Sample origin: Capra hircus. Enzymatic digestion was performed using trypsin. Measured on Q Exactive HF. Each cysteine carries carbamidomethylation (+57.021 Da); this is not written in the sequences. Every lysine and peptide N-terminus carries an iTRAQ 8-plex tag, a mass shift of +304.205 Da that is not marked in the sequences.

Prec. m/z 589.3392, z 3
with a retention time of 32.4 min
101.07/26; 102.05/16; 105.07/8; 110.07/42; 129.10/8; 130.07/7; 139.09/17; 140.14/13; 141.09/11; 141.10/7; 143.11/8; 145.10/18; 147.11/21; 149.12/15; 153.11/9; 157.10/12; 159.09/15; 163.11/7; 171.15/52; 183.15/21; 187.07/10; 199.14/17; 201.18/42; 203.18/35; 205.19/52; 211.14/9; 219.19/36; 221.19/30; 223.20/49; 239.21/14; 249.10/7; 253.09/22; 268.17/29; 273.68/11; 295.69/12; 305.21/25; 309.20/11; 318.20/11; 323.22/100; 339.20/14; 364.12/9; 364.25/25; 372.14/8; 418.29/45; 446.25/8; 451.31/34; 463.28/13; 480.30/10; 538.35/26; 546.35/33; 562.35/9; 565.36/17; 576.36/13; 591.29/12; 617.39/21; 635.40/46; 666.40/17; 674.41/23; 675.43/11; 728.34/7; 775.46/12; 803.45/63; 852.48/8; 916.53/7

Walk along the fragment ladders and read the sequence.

Taking the precursor at m/z 589.3392 with its charge of 3+, we get a neutral mass of 1764.996 Da.

For the y series, read from the C-terminus and start from water plus a proton (19.018):
y1 451.31: +432.29 = K(+304.21)
y2 538.35: +87.04 = S
y3 635.40: +97.05 = P
Step from the final y ion to the whole peptide (MH+): 1130.60 = a gap that this step does not resolve

b ladder, read from the N-terminal end, beginning with a proton (1.007):
b1 418.29: +417.28 = L/I with the terminal +304.21
b2 546.35: +128.06 = Q
b3 617.39: +71.04 = A
b4 674.41: +57.02 = G
b5 803.45: +129.04 = E
b6 916.53: +113.08 = L/I

Across the two ladders, b 916.53 to the complement of y 635.40: 215.08 = possibly N + T, or Q + S (order not shown)

So far the sequence reads LQAGEL[215.08]PSK, with masses in place of the unread parts. Any L could be I.

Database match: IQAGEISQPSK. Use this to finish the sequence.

SQ accounts for the 215.08 gap (calc. 215.091).
Calculated mass 1765.020 Da; observed 1764.996 Da.

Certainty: good, 90%
Interpreted peaks: [(451.31, "y1"), (538.35, "y2"), (635.40, "y3"), (318.20, "y3++"), (418.29, "b1"), (546.35, "b2"), (617.39, "b3"), (674.41, "b4"), (803.45, "b5"), (916.53, "b6"), (309.20, "y3-H2O++"), (101.07, "Imm-Q"), (102.05, "Imm-E"), (305.21, "whole tag")]